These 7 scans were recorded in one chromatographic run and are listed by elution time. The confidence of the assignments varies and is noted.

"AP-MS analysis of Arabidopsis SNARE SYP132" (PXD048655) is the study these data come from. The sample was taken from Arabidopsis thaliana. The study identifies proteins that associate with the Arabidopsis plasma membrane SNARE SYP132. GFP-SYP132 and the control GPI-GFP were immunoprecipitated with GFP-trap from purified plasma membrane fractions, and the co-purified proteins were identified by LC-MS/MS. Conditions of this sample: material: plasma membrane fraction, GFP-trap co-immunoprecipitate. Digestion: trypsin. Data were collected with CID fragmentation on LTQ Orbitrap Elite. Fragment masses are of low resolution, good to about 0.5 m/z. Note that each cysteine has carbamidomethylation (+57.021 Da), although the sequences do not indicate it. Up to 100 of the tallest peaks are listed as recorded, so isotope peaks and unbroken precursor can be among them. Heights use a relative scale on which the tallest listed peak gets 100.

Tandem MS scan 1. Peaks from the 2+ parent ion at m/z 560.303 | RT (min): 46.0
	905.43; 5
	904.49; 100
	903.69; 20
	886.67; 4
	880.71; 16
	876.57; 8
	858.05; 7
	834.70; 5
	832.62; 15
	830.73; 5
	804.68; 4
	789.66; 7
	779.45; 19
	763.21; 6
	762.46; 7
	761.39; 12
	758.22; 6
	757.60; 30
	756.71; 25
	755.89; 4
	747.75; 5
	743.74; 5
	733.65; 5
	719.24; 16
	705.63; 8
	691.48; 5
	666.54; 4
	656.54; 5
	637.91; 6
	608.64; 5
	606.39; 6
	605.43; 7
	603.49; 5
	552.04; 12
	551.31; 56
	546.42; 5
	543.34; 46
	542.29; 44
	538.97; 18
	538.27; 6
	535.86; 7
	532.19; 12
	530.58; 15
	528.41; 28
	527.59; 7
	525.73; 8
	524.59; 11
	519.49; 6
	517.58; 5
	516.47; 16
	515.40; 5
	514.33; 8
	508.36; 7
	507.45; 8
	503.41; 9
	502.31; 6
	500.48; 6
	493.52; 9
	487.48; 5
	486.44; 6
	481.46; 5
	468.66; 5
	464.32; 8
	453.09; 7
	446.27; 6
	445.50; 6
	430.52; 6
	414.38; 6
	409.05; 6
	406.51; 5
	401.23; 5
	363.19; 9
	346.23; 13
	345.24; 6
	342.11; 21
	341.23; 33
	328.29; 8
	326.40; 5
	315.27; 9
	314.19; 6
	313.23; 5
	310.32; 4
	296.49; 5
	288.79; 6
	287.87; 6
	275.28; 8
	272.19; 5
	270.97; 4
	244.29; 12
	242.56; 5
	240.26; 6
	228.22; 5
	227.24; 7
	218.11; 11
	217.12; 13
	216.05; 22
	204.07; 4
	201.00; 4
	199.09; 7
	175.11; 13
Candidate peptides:
#1 SKFTSN(deam)LPPK (prob. 85%)
#2 anything else (prob. 15%)
Assignments: 199.09 = b2-NH3, 216.05 = b2, 244.29 = y2, 341.23 = y3, 345.24 = b3-H2O, 346.23 = b3-NH3, 363.19 = b3, 464.32 = b4, 761.39 = b7-H2O, 779.45 = b7, 876.57 = b8, 904.49 = y8, 905.43 = y8+i

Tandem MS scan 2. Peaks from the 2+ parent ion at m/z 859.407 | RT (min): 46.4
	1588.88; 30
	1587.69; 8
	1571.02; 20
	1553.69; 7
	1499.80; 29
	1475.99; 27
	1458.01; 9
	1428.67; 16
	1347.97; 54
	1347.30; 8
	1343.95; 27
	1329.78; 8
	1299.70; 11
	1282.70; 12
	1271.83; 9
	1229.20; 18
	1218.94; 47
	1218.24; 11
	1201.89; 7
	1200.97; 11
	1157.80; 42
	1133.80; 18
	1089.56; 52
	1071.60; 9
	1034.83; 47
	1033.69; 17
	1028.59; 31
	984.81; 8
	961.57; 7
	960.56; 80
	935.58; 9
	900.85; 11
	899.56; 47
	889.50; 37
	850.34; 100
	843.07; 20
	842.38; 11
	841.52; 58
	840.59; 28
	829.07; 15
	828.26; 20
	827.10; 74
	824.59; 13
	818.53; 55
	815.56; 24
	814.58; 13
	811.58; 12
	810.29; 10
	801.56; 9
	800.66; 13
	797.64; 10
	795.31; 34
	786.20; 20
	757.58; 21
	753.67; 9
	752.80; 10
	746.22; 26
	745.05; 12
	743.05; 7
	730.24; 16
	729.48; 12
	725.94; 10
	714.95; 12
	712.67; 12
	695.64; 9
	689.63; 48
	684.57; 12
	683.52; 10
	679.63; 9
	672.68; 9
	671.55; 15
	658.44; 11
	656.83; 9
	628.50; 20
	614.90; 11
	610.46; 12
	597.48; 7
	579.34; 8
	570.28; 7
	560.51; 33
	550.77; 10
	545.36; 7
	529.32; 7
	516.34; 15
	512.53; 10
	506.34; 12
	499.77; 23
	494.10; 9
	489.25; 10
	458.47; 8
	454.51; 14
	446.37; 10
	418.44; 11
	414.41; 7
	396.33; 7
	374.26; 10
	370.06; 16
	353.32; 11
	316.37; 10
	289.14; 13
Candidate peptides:
#1 KLQEEEAAEEAAEAAK via the M+1 peak (prob. 90%)
Assignments: 353.32 = b3-NH3, 418.44 = y4, 489.25 = y5, 545.36 = y11^2, 560.51 = y6, 610.46 = b5-H2O, 628.50 = b5, 671.55 = y7-H2O, 672.68 = y7-H2O+i, 689.63 = y7, 729.48 = a6 or y14-H2O^2, 757.58 = b6, 786.20 = b15^2 or y15-H2O^2, 795.31 = y15^2, 800.66 = a7 or y8-H2O, 811.58 = b7-NH3, 818.53 = y8, 850.34 = precursor-H2O^2, 889.50 = y9, 899.56 = b8, 960.56 = y10, 961.57 = y10+i, 1028.59 = b9, 1089.56 = y11, 1157.80 = b10, 1218.94 = y12, 1282.70 = b12-NH3, 1299.70 = b12, 1329.78 = y13-H2O, 1347.97 = y13, 1428.67 = b13, 1475.99 = y14, 1499.80 = b14, 1553.69 = b15-NH3, 1571.02 = b15, 1588.88 = y15

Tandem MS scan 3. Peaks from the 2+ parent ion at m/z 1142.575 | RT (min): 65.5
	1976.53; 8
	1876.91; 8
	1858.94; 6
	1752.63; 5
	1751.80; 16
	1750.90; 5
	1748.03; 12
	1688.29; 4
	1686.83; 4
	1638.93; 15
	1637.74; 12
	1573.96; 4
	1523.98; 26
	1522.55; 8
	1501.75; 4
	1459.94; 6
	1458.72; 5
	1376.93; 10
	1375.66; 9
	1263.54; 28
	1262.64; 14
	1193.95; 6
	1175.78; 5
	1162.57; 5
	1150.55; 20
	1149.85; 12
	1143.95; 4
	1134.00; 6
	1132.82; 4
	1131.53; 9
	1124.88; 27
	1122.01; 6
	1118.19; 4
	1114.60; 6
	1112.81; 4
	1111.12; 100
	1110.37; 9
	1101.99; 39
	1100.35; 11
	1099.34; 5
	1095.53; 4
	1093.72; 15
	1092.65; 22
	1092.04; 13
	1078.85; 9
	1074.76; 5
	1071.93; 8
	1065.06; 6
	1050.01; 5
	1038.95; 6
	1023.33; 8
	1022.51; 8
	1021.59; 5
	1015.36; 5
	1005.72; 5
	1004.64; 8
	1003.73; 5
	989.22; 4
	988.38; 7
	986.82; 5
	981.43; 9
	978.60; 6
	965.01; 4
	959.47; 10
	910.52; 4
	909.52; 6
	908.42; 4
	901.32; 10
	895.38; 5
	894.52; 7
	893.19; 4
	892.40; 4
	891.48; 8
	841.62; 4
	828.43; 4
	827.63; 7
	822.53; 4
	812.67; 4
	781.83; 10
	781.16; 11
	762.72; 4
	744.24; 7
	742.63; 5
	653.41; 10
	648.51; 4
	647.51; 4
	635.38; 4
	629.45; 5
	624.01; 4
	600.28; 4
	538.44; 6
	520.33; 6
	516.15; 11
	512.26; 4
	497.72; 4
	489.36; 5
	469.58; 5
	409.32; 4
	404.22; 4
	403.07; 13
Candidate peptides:
#1 EYQIIDM(ox)LIGPTLKDEVM(diox)K (prob. 85%)
#2 anything else (prob. 15%)
Assignments: 403.07 = b3-H2O, 409.32 = y3, 516.15 = b4-H2O, 520.33 = y4-H2O, 538.44 = y4, 629.45 = b5-H2O, 635.38 = y5-H2O, 647.51 = b5, 653.41 = y5, 781.16 = y6, 891.48 = b7-H2O, 894.52 = y7, 909.52 = b7, 910.52 = b7+i, 978.60 = y8-NH3, 1004.64 = b8-H2O, 1022.51 = b8, 1074.76 = y9-H2O, 1092.65 = y9, 1093.72 = y9+i, 1131.53 = y10-H2O, 1149.85 = y10, 1175.78 = b10-NH3, 1262.64 = y11, 1375.66 = y12, 1637.74 = y14, 1638.93 = y14+i, 1750.90 = y15, 1858.94 = b16-NH3

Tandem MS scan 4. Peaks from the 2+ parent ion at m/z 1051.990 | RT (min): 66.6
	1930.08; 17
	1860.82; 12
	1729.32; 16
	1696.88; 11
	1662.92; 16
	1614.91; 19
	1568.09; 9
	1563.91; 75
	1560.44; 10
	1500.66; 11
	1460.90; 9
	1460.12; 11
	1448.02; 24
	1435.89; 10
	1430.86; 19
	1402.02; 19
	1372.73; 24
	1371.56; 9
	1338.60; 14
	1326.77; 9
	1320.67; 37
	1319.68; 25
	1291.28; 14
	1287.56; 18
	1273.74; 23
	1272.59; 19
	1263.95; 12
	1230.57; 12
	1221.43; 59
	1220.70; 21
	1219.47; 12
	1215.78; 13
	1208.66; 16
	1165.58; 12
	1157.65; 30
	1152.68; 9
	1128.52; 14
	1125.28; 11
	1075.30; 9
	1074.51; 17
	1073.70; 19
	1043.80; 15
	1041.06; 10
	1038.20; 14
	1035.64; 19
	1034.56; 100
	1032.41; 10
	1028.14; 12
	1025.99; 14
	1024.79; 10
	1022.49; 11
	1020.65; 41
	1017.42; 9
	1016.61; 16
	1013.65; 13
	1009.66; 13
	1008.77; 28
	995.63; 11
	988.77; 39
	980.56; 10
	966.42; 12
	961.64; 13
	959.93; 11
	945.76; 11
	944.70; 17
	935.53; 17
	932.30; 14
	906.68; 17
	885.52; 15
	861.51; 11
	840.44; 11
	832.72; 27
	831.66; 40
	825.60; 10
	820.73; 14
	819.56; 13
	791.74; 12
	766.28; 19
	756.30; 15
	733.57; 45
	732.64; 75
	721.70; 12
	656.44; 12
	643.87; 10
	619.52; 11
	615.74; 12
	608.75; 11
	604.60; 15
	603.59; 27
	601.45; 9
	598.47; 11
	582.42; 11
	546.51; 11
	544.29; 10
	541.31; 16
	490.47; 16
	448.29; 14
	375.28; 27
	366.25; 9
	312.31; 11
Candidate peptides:
#1 M(diox)MFVDQVM(ox)ELVELDSLR (prob. 75%)
#2 MM(diox)FVDQVM(ox)ELVELDSLR (prob. 15%)
The site of the modification is ambiguous.
Assignments (top candidate): 375.28 = y3, 490.47 = y4, 541.31 = b4, 603.59 = y5, 656.44 = b5, 732.64 = y6, 733.57 = y6+i, 766.28 = b6-H2O, 831.66 = y7, 832.72 = y7+i, 944.70 = y8, 945.76 = y8+i, 1073.70 = y9, 1220.70 = y10, 1272.59 = b10, 1319.68 = y11, 1371.56 = b11, 1430.86 = y12-NH3, 1448.02 = y12, 1500.66 = b12

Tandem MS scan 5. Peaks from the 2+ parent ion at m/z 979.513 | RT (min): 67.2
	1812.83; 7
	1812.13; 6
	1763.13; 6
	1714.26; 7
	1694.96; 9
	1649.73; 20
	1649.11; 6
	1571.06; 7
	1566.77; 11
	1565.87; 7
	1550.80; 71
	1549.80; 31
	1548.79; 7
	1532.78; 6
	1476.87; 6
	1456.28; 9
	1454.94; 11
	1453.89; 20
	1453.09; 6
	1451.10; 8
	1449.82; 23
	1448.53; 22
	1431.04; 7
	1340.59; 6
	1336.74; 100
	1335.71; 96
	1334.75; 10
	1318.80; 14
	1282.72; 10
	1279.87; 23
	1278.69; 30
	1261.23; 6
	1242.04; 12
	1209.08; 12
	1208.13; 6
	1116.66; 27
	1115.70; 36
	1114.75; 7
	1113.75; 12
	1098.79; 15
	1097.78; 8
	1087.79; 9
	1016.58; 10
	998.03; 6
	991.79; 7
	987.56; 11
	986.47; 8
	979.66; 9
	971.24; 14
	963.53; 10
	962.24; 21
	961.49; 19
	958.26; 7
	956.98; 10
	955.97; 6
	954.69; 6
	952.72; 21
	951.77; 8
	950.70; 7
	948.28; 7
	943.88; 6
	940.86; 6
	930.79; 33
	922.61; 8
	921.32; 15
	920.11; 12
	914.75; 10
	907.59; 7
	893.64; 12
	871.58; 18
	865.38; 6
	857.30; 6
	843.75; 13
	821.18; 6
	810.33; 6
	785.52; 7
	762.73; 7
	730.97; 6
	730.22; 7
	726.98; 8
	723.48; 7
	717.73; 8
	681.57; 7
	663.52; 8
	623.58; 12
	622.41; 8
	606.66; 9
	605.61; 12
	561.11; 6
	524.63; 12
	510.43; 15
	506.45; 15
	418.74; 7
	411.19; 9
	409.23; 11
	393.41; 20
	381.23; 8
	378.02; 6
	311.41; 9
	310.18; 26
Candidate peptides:
#1 VPLVTLGYEN(deam)SYDIFVK (prob. 95%)
Assignments: 310.18 = b3, 393.41 = y3, 409.23 = b4, 506.45 = y4, 510.43 = b5, 605.61 = b6-H2O, 623.58 = b6, 663.52 = b7-NH3, 871.58 = y7, 954.69 = b9-H2O, 986.47 = y8, 1087.79 = b10, 1115.70 = y9, 1116.66 = y9+i, 1278.69 = y10, 1279.87 = y10+i, 1335.71 = y11, 1336.74 = y11+i, 1532.78 = y13-NH3, 1548.79 = b14-NH3, 1549.80 = y13, 1565.87 = b14, 1694.96 = b15-H2O, 1812.13 = b16

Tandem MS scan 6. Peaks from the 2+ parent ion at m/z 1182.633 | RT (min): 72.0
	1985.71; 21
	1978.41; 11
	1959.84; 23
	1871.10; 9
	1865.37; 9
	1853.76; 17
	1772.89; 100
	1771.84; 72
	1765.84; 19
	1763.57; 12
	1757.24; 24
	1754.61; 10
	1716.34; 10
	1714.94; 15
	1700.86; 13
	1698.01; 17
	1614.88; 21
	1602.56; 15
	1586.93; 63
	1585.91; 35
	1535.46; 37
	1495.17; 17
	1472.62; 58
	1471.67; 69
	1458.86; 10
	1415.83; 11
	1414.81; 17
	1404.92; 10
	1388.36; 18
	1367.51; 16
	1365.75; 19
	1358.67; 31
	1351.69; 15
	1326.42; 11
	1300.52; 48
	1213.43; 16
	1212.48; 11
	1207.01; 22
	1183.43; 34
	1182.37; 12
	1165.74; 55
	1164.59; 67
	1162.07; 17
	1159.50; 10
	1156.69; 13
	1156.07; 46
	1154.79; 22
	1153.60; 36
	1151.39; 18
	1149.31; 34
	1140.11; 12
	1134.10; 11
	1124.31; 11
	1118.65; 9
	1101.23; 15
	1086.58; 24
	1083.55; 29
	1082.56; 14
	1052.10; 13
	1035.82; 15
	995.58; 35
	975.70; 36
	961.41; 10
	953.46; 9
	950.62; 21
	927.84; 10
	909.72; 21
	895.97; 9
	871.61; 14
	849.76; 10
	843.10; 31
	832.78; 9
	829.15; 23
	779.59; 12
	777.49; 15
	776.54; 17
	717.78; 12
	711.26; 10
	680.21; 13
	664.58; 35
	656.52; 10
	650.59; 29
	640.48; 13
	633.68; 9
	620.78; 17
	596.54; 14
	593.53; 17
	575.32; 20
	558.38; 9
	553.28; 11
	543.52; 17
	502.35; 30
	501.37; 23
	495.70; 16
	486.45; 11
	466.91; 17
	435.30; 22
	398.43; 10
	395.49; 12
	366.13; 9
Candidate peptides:
#1 VPIALVGENGNFASW(diox)LYIAAVK (prob. 90%)
Assignments: 501.37 = y5, 575.32 = b6-H2O, 593.53 = b6, 650.59 = b7, 664.58 = y6, 779.59 = b8, 950.62 = b10, 995.58 = y8, 1082.56 = y9, 1153.60 = y10, 1154.79 = y10+i, 1300.52 = y11, 1351.69 = b14-H2O, 1414.81 = y12, 1415.83 = y12+i, 1471.67 = y13, 1472.62 = y13+i, 1585.91 = y14, 1700.86 = b16, 1714.94 = y15, 1771.84 = y16, 1871.10 = y17

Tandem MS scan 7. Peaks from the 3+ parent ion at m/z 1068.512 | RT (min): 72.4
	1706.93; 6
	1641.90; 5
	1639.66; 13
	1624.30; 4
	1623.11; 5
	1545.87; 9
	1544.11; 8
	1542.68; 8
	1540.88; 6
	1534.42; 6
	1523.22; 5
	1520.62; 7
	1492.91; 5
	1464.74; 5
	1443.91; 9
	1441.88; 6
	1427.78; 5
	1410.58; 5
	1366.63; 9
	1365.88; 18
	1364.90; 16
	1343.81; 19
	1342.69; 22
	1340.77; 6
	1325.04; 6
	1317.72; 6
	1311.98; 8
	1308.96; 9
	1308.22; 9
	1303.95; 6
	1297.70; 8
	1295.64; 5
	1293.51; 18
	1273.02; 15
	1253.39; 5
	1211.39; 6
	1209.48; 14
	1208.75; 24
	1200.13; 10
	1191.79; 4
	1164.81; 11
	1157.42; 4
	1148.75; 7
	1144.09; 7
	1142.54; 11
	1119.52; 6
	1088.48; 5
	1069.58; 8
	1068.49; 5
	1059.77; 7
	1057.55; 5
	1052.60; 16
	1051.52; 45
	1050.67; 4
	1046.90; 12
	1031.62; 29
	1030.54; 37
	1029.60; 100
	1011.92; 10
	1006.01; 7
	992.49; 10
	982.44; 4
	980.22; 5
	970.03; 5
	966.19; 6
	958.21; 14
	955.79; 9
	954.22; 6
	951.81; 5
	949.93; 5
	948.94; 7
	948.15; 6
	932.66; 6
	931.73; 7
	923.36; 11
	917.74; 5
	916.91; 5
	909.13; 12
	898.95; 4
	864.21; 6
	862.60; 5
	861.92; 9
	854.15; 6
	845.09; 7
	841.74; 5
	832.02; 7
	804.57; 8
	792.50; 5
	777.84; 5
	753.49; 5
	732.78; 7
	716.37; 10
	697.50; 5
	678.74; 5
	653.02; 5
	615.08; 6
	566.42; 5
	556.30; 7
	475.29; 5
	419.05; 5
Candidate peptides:
#1 NDDEDAKEEFFSLVTVAEIPAEGLSGLGTK + a sodium ion in place of a proton (+21.982 Da) (site open) (prob. 90%)
Assignments: 475.29 = y5, 861.92 = b15-H2O^2, 955.79 = b17^2, 992.49 = y28^3, 1006.01 = y20^2, 1029.60 = y11, 1030.54 = y11+i, 1142.54 = y12, 1144.09 = y22^2, 1208.75 = y23^2, 1273.02 = y24^2, 1293.51 = y13, 1308.22 = y25^2, 1364.90 = y14 or b25^2, 1365.88 = y26^2, 1639.66 = b14